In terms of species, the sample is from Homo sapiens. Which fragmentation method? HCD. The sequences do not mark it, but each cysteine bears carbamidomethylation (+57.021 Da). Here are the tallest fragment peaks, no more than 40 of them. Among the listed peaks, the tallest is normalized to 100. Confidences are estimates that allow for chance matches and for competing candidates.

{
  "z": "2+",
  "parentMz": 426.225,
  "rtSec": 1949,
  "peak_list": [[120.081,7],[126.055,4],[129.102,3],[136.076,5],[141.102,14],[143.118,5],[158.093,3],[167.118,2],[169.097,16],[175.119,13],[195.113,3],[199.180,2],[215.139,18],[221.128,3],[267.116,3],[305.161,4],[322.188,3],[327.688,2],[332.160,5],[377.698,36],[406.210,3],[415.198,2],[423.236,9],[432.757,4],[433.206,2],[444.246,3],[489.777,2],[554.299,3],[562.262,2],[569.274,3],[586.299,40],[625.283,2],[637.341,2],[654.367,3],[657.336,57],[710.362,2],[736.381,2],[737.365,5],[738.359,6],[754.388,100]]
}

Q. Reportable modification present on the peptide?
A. Modifications to report: none.

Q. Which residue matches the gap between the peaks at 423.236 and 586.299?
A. Delta = 163.063; match: tyrosine (Y) (residue mass 163.063).

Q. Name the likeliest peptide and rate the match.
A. PPAYTFR
ID confidence: very high

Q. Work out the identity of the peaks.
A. 120.081: imm. F; 136.076: imm. Y; 141.102: internal-PA-CO; 158.093: y1-NH3; 167.118: a2; 169.097: internal-PA; 175.119: y1; 195.113: b2; 305.161: y2-NH3; 322.188: y2; 332.160: internal-PAY; 377.698: y6++; 406.210: y3-NH3; 423.236: y3; 433.206: internal-PAYT; 569.274: y4-NH3; 586.299: y4; 657.336: y5; 736.381: y6-H2O; 737.365: y6-NH3; 754.388: y6